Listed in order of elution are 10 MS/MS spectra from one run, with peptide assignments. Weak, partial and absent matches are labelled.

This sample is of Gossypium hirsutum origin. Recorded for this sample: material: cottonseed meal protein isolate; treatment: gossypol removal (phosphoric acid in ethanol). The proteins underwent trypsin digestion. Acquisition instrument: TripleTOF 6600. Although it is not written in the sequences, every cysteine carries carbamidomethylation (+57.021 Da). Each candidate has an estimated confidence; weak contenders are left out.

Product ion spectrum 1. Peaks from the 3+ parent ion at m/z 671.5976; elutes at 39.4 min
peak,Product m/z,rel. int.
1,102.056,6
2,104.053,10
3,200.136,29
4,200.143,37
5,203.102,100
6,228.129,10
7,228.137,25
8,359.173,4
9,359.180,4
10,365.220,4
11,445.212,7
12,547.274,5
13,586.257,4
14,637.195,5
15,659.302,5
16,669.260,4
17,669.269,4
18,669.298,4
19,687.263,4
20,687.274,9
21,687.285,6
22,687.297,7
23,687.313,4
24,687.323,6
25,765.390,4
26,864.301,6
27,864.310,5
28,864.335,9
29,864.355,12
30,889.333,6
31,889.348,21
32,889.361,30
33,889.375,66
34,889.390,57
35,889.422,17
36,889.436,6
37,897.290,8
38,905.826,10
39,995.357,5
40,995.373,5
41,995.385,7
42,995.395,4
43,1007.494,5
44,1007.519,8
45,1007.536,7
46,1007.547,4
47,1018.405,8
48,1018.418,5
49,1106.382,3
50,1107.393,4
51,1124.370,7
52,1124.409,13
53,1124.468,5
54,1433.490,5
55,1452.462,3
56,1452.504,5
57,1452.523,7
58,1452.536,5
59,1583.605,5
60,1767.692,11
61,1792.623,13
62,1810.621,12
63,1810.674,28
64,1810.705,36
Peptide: NIMSECEMEPGRCDTPS
Estimated probability: 85%
Runners-up: other [15%]
Monoisotopic mass: 2011.7744 Da; Matched intensity: 39%; Source protein: 2S albumin storage protein (Mat5-D, Q39787); Location: 119-135
Matched peaks: {"Imm-E": 102.056, "Imm-M": 104.053, "a2": 200.136, "y2": 203.102, "b2": 228.137, "b3": 359.173, "internal PGRCDT": 687.285, "b7": 864.335, "y8": 889.390, "b8": 995.357, "y9": 1018.418, "b9-H2O": 1106.382, "b9-NH3": 1107.393, "b9": 1124.409, "b15": 1810.674}

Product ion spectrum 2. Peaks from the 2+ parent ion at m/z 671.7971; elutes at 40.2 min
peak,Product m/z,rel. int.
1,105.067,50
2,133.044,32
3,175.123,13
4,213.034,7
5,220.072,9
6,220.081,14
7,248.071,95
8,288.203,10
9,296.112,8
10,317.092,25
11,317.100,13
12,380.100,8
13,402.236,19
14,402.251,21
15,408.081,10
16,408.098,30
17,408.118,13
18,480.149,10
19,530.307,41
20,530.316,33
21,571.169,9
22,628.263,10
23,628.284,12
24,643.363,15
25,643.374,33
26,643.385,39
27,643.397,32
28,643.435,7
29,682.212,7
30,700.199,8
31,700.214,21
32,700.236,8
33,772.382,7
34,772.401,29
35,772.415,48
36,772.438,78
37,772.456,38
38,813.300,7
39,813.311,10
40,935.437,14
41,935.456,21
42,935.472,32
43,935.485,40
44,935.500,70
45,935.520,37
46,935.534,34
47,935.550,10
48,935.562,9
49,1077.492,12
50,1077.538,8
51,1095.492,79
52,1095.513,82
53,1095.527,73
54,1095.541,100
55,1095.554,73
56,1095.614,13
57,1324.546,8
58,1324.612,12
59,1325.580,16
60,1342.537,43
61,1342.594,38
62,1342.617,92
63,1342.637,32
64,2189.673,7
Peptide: SCCYELQNLR
Estimated probability: 99%
Monoisotopic mass: 1341.5806 Da; Matched intensity: 32%; Source protein: 2S albumin seed storage protein (LOC107959765, A0A1U8PKJ6); Location: 76-85
Matched peaks: {"Imm-C(cam)": 133.044, "a2": 220.072, "b2": 248.071, "y2": 288.203, "a3": 380.100, "y3": 402.251, "b3": 408.098, "y4": 530.307, "b4": 571.169, "y9^2+": 628.284, "y5": 643.385, "b5": 700.214, "y6": 772.438, "b6": 813.300, "y7": 935.500, "y8": 1095.527, "p": 1342.594}

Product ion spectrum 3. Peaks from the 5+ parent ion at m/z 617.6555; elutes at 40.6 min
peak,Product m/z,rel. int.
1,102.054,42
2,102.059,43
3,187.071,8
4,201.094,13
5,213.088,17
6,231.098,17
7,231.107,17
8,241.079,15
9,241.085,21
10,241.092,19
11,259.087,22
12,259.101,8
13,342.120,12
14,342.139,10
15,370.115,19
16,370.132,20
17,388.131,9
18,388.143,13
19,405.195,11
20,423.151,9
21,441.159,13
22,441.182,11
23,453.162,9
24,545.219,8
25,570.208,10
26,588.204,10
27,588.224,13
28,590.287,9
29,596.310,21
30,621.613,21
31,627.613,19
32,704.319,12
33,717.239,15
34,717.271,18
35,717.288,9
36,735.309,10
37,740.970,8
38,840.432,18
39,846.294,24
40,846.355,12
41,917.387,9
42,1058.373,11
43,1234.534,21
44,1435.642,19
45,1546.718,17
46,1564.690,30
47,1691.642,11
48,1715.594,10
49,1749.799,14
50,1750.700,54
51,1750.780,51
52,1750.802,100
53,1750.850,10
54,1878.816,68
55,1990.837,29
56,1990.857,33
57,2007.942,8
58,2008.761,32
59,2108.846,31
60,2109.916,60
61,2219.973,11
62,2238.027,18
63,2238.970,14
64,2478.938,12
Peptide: EEEAEEEETEEGEQEQSHNPFHFHR at M+1
Estimated probability: 65%
Runners-up: EEEAEEEETEEGEQEQSHN(+0.98)PFHFHR [20%]; other [15%]
Matched peaks (top candidate): {"a1": 102.054, "a2": 231.098, "b2-H2O": 241.079, "b3-H2O": 370.132, "b3": 388.131, "b4-H2O": 441.159, "b5-H2O": 570.208, "b5": 588.224, "y4": 596.310, "b6": 717.271, "y6": 840.432, "b7": 846.294, "b9-H2O": 1058.373, "y11": 1435.642, "y12-NH3": 1546.718, "y14": 1749.799, "y14 13C": 1750.802, "y15": 1878.816, "y16-NH3": 1990.837, "y18-H2O": 2219.973}

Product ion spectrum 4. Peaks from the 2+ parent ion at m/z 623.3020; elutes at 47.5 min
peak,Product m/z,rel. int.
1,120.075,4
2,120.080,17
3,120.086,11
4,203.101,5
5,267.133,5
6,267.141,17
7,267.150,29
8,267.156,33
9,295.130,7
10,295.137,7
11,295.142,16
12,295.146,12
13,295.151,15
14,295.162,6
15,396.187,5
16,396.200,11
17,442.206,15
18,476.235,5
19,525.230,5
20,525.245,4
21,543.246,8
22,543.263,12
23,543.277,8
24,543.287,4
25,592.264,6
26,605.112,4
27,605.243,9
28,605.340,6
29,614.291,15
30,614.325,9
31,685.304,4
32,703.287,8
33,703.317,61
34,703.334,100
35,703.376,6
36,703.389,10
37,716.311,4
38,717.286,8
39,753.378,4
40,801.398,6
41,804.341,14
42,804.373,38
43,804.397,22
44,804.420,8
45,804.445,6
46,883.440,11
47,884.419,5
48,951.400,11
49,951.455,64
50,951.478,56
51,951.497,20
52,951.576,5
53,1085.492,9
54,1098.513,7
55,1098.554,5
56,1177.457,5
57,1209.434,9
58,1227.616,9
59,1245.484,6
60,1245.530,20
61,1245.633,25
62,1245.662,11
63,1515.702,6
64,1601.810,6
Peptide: FFFTPSQSER
Estimated probability: 50%
Runners-up: other [50%]
Matched peaks: {"Imm-F": 120.080, "a2": 267.150, "y5-NH3^2+": 295.130, "b2": 295.146, "b3": 442.206, "y8^2+": 476.235, "b4-H2O": 525.245, "b4": 543.263, "p-H2O^2+": 614.291, "y6": 703.334, "y7": 804.373, "y8": 951.455, "y9": 1098.513}

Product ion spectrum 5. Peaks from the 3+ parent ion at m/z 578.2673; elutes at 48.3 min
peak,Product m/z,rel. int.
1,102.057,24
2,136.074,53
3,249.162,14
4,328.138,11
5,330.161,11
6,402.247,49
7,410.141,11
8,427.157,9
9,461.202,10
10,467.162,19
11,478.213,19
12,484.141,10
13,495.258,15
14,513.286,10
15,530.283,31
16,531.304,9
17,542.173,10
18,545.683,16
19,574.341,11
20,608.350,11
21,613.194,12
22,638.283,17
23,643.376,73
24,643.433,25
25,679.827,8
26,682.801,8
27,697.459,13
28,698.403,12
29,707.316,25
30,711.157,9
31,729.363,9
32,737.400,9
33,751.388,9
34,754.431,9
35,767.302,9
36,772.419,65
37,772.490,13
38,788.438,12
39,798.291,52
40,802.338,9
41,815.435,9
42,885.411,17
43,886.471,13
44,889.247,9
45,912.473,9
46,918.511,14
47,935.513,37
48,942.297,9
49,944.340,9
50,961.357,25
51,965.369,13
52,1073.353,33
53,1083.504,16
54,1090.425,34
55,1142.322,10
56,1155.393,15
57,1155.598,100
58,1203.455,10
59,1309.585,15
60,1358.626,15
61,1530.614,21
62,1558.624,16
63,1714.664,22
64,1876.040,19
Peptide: unassigned

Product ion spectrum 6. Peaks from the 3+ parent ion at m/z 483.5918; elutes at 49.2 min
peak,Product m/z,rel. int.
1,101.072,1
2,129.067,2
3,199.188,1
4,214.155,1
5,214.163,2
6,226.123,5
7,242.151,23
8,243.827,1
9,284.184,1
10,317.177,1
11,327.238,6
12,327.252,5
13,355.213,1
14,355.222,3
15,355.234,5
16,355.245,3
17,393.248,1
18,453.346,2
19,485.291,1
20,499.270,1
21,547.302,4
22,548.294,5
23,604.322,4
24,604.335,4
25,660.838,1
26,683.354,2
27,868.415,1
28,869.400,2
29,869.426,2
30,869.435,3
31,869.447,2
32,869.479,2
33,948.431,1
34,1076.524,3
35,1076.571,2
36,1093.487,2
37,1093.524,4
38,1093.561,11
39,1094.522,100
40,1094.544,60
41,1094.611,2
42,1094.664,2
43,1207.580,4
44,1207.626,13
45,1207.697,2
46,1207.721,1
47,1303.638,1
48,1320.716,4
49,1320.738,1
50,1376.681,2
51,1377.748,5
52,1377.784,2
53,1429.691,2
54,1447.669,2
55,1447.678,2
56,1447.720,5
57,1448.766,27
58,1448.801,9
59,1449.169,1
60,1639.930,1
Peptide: AGLIPQWNVN(+0.98)AHK
Estimated probability: 55%
Runners-up: AGLIPQWN(+0.98)VNAHK [45%]
Localization is not certain.
Matched peaks (top candidate): {"a2": 101.072, "b2": 129.067, "a3": 214.155, "b3": 242.151, "y3": 355.213, "b4": 355.234, "y10^2+": 604.322, "y6": 683.354, "y7": 869.426, "b10-H2O": 1076.571, "b10": 1094.544, "y10": 1207.626, "y11": 1320.716, "y12": 1377.748, "p": 1448.766}

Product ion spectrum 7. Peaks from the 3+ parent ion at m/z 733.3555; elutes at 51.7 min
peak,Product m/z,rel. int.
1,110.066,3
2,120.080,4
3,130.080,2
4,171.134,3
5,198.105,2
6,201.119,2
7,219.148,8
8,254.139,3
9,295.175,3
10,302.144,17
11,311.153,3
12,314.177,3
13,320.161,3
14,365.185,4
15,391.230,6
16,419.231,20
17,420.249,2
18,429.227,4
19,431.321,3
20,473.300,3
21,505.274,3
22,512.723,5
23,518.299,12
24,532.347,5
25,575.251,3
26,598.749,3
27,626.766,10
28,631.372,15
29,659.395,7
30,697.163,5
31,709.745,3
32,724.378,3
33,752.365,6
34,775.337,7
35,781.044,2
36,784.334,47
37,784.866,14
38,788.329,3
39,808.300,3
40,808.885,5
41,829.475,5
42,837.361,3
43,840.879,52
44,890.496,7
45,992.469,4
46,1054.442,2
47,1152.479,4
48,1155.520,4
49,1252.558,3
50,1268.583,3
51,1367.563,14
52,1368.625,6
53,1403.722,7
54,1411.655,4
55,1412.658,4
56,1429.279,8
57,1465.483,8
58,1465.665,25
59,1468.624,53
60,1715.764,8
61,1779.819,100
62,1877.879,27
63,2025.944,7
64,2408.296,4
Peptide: ATFVVLVTDGNGHVEM(+15.99)VCPH
Estimated probability: 85%
Runners-up: other [15%]
Monoisotopic mass: 2197.0296 Da; Matched intensity: 46%
Matched peaks: {"Imm-F": 120.080, "b3": 320.161, "b4": 419.231, "y8^2+": 512.723, "b5": 518.299, "y11^2+": 626.766, "y14-H2O^2+": 775.337, "y14^2+": 784.334, "y15-CH4SO^2+": 808.885, "y15^2+": 840.879, "y12": 1367.563, "y16": 1779.819, "y18": 2025.944}

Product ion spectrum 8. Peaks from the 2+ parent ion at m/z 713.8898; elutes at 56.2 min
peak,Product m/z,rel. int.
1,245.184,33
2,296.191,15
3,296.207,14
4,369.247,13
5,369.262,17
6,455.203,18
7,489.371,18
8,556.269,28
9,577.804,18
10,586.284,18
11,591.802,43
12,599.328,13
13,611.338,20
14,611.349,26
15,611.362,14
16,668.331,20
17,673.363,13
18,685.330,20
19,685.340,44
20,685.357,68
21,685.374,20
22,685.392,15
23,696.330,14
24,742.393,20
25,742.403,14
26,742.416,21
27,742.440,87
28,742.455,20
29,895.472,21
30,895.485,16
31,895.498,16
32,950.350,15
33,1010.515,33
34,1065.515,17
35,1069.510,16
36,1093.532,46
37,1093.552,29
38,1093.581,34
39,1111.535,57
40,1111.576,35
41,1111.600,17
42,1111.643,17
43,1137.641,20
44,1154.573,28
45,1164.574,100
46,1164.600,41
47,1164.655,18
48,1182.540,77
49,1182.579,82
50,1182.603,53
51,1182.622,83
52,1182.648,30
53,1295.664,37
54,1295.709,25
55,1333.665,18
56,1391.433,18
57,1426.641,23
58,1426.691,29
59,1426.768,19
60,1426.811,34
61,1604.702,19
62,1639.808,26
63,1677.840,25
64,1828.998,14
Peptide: INDKDVPIDTALL
Estimated probability: 99%
Monoisotopic mass: 1425.7715 Da; Matched intensity: 33%
Matched peaks: {"y2": 245.184, "b5": 586.284, "b11^2+": 591.802, "internal PIDTAL": 611.338, "b6-NH3": 668.331, "b6": 685.357, "y7": 742.440, "b8": 895.485, "b9": 1010.515, "b10-H2O": 1093.552, "b10": 1111.576, "b11-H2O": 1164.600, "b11": 1182.603, "y11-NH3": 1182.622, "b12": 1295.664}

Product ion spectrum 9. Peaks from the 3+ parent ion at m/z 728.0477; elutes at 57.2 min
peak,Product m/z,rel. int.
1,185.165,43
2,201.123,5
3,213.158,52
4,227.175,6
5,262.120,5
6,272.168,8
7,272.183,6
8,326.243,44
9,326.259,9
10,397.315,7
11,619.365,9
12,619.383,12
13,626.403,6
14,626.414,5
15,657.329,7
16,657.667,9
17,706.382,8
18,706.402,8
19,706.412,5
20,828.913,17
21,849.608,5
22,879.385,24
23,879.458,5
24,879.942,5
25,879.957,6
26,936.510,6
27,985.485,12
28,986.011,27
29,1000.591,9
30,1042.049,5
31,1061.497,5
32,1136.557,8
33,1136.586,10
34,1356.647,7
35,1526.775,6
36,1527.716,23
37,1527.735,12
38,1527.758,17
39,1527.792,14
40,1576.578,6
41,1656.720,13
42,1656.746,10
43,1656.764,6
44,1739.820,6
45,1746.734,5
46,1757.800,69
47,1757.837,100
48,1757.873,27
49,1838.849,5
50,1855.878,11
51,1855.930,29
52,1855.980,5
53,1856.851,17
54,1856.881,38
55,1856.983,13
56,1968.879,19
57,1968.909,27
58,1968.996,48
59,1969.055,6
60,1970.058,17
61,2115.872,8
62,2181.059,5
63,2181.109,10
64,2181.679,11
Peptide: VILVTEGNGYAEMVSPHLPR
Estimated probability: 99%
Monoisotopic mass: 2181.1252 Da; Matched intensity: 39%
Matched peaks: {"a2": 185.165, "b2": 213.158, "y2": 272.168, "b3": 326.243, "y5": 619.365, "y18^3+": 657.329, "y18^3+ 13C": 657.667, "y6": 706.402, "y8": 936.510, "y18^2+": 985.485, "y19^2+": 1042.049, "y10": 1136.586, "y12": 1356.647, "y14": 1527.735, "y15": 1656.764, "y16-H2O": 1739.820, "y16": 1757.837, "y17-H2O": 1838.849, "y17": 1856.881}

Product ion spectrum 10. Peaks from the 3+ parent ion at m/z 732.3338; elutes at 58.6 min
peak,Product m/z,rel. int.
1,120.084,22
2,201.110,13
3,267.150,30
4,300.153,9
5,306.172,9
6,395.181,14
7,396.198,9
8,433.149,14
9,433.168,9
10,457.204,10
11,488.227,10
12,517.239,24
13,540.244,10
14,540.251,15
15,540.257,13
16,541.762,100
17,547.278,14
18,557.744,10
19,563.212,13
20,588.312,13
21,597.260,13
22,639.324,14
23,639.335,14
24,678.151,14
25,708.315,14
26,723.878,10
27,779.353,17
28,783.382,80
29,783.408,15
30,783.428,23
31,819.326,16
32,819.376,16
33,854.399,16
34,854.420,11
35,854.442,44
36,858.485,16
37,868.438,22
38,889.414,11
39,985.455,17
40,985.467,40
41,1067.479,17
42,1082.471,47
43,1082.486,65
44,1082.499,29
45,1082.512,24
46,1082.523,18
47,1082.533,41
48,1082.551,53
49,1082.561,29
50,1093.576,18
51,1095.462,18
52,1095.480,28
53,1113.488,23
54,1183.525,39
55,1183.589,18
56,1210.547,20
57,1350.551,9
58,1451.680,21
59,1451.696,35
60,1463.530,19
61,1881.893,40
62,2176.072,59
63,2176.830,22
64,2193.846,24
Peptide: FFTNSEATNTPMAGSVSFMR
Estimated probability: 90%
Monoisotopic mass: 2193.9823 Da; Matched intensity: 27%
Matched peaks: {"a2": 267.150, "b3": 396.198, "y4": 540.257, "y10^2+": 541.762, "b5": 597.260, "y5": 639.324, "y7": 783.382, "y8": 854.420, "y9": 985.455, "y10": 1082.512, "b10-H2O": 1095.480, "b10": 1113.488, "b11": 1210.547, "y14-H2O": 1451.680}